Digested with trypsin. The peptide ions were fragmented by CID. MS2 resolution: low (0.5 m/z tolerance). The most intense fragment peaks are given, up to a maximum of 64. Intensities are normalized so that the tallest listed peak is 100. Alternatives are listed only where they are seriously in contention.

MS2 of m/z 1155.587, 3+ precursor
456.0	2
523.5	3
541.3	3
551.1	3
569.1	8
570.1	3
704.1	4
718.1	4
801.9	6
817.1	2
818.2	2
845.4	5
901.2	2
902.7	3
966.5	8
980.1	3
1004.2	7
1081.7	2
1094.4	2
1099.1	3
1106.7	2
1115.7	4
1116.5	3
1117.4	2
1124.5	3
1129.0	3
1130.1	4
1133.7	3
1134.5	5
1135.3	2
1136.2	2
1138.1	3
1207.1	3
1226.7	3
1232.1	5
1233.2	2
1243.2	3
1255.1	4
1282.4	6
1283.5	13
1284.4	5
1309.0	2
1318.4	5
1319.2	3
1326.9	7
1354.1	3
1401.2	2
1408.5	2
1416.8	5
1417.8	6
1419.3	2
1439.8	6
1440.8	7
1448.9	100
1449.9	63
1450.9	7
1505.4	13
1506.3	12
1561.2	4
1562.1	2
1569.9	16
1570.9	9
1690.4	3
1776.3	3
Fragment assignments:
- y6, 718.1
- y14^2, 801.9
- y15^2, 845.4
- y16^2, 902.7
- y24^2, 1283.5
- y27^2, 1448.9
- y29^2, 1569.9
- b5, 456.0
- b6, 569.1
- b25^2, 1243.2
- b6-18, 551.1
- y28^2 or y13, 1505.4
- b6 iso1, 570.1
Top candidate: GLGVELPFSGGGLTEM[+15.9949]VDSPVAQNLYVSSIFHK - 90%
PTMs: oxidation on M16 | Chemical formula: C156H242N38O49S | Calculated mass: 3463.7334 Da | Bond coverage: 9 of 32 | Observed mass: 3463.739 Da